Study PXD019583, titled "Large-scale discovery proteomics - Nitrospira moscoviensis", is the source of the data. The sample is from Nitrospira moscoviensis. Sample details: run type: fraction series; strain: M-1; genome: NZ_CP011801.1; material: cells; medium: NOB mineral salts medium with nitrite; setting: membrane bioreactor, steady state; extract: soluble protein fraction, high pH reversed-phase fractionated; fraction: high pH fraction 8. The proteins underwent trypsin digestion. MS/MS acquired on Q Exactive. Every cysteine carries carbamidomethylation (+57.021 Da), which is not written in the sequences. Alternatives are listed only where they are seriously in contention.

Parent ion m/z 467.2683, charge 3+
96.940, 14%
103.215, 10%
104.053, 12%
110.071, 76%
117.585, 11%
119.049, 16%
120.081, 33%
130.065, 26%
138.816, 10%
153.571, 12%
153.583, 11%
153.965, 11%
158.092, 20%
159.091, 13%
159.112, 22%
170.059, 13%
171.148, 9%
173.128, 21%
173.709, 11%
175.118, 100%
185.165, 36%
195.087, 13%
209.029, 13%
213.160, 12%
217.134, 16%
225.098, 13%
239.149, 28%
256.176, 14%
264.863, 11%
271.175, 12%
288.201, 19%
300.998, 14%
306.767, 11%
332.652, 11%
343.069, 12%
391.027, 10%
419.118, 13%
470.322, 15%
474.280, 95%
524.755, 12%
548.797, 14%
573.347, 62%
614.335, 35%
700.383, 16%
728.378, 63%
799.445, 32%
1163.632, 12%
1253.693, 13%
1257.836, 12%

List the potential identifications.
1) VRPFGGNVVWLR | secure, 99%

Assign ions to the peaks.
120.081 is b2-NH3²⁺ | 158.092 is y1-NH3 | 159.091 is immonium W | 175.118 is y1 | 239.149 is b2-NH3 | 256.176 is b2 | 271.175 is y2-NH3 | 288.201 is y2 | 474.280 is y3 | 573.347 is y4 | 614.335 is b6 | 700.383 is a7 | 728.378 is b7

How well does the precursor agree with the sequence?
Theoretical m/z 467.2701; mass error -3.8 ppm.

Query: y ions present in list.
y1, y2, y3 and y4.